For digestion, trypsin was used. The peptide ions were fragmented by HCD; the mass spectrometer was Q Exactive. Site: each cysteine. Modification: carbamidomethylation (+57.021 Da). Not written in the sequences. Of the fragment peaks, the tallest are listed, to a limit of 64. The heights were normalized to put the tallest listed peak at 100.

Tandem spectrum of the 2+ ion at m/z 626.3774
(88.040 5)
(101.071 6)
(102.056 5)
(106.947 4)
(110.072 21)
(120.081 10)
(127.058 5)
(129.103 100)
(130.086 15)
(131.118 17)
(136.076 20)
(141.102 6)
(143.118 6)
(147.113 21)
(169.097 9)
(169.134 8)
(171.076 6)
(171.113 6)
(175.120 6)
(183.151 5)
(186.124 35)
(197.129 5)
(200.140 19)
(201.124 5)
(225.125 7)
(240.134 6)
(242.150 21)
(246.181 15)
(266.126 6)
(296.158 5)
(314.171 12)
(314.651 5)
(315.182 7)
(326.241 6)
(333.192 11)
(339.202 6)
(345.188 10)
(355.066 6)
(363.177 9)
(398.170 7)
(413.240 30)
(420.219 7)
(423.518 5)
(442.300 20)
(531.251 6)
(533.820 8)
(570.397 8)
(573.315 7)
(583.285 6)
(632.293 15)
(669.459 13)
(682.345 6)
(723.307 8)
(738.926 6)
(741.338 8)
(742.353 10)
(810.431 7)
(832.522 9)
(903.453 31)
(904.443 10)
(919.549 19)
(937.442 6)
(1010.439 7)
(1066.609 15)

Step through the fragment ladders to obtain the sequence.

The precursor has m/z 626.3774 and charge 2+, which gives a neutral mass of 1250.740 Da.

From the C-terminus, the y series, with water plus one proton (19.018) as its origin:
y1 147.113: +128.095 = K
y2 246.181: +99.068 = V
y4 442.300: +196.119 = a gap consistent with P + V
y5 570.397: +128.097 = K
y6 669.459: +99.062 = V
y7 832.522: +163.063 = Y
y8 919.549: +87.027 = S
y9 1066.609: +147.060 = F
Remaining mass between the last y ion and MH+: 185.14 = unidentified residues

Reading the b ions from the N-terminus, with a proton (1.007) as the start:
b2 186.124: +185.117 = a gap consistent with G + K
b3 333.192: +147.068 = F
b4 420.219: +87.027 = S
b5 583.285: +163.066 = Y
b6 682.345: +99.060 = V

Partial sequence: [gap 185.117]FSYVK[gap 196.119]VK.

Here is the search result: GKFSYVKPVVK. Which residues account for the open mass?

185.117 Da is GK, whose residues add up to 185.116.
196.119 Da is PV, whose residues add up to 196.121.
The peptide's calculated mass is 1250.739 Da.

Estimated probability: 0.99
Assignments:
* 120.08 = imm(F)
* 129.10 = y1-H2O
* 130.09 = y1-NH3
* 136.08 = imm(Y)
* 147.11 = y1
* 169.10 = b2-NH3
* 186.12 = b2
* 246.18 = y2
* 315.18 = b3-H2O
* 333.19 = b3
* 398.17 = int. FSY
* 420.22 = b4
* 442.30 = y4
* 533.82 = y9++
* 570.40 = y5
* 583.29 = b5
* 669.46 = y6
* 682.35 = b6
* 832.52 = y7
* 919.55 = y8
* 1066.61 = y9